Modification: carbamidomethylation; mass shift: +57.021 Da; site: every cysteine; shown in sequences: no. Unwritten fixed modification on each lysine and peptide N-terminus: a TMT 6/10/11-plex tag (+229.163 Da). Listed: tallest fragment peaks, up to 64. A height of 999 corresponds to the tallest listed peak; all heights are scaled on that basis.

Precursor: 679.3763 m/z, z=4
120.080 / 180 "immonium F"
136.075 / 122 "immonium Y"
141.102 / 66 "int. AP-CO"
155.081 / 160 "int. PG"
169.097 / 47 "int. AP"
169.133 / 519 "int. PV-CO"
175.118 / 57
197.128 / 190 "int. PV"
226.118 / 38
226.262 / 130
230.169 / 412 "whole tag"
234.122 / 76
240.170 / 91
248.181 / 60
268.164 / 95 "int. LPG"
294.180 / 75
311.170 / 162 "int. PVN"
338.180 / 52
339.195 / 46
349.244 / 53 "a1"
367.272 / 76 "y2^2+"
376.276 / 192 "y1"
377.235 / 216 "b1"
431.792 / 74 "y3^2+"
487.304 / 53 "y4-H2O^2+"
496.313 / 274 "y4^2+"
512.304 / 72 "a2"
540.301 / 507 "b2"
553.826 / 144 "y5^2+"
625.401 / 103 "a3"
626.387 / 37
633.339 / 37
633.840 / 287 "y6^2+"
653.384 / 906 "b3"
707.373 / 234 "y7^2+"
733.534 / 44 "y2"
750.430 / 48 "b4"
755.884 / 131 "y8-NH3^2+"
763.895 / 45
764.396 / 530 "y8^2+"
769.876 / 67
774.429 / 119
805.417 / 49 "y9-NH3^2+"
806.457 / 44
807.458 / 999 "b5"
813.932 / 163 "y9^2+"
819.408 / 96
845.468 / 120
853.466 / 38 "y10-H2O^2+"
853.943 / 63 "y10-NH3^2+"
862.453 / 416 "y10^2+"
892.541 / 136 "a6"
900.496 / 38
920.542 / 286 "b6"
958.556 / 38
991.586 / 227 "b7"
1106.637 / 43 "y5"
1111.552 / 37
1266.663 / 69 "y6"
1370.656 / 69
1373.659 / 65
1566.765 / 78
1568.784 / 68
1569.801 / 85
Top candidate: FYLPGLAPVNFCDEEKK
Confidence: 0.99
PTMs: only the fixed ones; Molecular formula: C118[13C]12H199N24[15N]3O33S; Calculated monoisotopic mass: 2713.4758 Da; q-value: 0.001; Protein: Transmembrane 9 superfamily member 2 (TM9SF2, Q99805); Residues: 36-52; Species: Homo sapiens; Measured neutral mass: 2713.476 Da; Termini: one end was not made by the enzyme

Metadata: The sample is from Homo sapiens. Recorded for this sample: strain: SaOS-2; material: osteosarcoma cells; tmt mix: MST4 overexpression and empty vector control, three replicates each. Protein digestion was performed with trypsin. The fragmentation method was HCD, and the measurements were made on Orbitrap Fusion.